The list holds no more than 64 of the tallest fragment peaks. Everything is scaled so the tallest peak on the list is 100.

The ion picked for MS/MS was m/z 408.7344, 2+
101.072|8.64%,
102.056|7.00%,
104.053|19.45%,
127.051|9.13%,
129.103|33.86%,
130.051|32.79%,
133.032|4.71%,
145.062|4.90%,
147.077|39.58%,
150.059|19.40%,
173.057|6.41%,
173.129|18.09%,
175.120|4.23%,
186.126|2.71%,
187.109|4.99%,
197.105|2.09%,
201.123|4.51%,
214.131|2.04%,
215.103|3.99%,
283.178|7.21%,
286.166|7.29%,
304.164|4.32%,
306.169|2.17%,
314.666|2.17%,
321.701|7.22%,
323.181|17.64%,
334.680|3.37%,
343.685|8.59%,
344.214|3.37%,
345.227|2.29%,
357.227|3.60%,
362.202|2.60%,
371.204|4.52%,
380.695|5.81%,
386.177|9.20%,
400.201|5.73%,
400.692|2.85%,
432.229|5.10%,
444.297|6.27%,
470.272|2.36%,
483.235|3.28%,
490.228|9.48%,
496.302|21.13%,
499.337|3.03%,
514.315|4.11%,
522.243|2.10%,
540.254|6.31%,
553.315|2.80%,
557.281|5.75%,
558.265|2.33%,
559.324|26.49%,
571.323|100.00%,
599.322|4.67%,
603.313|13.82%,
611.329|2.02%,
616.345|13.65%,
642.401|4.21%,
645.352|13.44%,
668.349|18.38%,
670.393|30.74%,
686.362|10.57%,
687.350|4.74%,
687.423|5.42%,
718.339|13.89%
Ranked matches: {"TVRVDVQ": "75%"}
Measured neutral mass: 815.454 Da
Peaks accounted for: 571.32 = b5 | 147.08 = y1 | 130.05 = y1-NH3 | 670.39 = b6 | 173.13 = a2 | 616.35 = y5 | 101.07 = imm Q | 286.17 = b5^2 | 599.32 = y5-NH3 | 371.20 = internal-RVD | 201.12 = b2 | 642.40 = a6 | 357.23 = b3 | 553.32 = b5-H2O | 470.27 = internal-VRVD

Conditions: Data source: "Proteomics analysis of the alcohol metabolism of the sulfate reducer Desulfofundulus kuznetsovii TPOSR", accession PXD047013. The sample was sourced from Desulfofundulus sp. TPOSR. Conditions of this sample: strain: TPOSR (DSM 110707); genome: GCF_011393055.1; material: cells; treatment: methanol (20 mM) as electron donor; time: mid-exponential phase. The sample was digested using trypsin. Spectra from Orbitrap Exploris 480, fragmentation method HCD.